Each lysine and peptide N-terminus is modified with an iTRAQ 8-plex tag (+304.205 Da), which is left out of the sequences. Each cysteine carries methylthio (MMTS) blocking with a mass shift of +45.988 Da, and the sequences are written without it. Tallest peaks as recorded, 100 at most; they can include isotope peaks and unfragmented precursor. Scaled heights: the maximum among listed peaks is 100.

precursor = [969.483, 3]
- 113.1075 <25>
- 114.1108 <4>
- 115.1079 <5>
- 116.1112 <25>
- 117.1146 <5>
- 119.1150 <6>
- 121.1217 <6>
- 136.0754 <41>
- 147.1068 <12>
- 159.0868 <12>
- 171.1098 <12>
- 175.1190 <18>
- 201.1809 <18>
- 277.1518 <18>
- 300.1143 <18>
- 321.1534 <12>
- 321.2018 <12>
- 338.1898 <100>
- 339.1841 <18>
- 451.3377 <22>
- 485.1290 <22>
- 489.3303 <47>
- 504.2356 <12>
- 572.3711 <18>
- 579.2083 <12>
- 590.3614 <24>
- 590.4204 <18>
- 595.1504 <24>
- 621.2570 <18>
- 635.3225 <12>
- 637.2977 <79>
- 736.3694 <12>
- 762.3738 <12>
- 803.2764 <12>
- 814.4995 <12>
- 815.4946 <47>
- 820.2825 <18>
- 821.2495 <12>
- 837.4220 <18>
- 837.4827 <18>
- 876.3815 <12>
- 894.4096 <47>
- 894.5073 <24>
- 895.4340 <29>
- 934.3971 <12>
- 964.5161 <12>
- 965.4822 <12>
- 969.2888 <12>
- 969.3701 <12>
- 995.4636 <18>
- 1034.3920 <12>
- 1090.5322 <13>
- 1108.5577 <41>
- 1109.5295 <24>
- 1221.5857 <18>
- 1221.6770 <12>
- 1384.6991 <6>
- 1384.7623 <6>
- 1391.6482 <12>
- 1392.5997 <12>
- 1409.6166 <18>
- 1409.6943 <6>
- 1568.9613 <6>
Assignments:
113.1075	tag reporter
114.1108	tag reporter
115.1079	tag reporter
116.1112	tag reporter
117.1146	tag reporter
119.1150	tag reporter
121.1217	tag reporter
136.0754	Y immonium
175.1190	y1
321.1534	y2-NH3
489.3303	b2
572.3711	b3-H2O
637.2977	y5
736.3694	y6
815.4946	b5
837.4220	y7
995.4636	y9
1090.5322	b8-H2O
1108.5577	b8
1384.6991	y12
1391.6482	b11-H2O
1392.5997	b11-NH3
1409.6166	b11
Likeliest peptide: ALTPQCGSGEDLYILTGTVPSDYR
Conf.: very likely
Modifications: only the fixed ones | Molecular formula: C119[13C]7H200N31[15N]O42S2 | Explained intensity: 41% | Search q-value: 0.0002 | Protein match: Endonuclease domain-containing 1 protein (ENDOD1, O94919) | Residues: 185-208 | Precursor neutral mass: 2905.427 Da | Order not shown by the fragments: A1-L2, T3-Q5, C6-S8, G9-D11, Y13-L15, T16-G17, P20-Y23

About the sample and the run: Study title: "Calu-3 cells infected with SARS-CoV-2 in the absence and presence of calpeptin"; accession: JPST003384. The sample was prepared from Homo sapiens. Recorded for this sample: strain: Calu-3; material: cells. The proteins had been digested by trypsin. Mass spectrometer: TripleTOF 5600.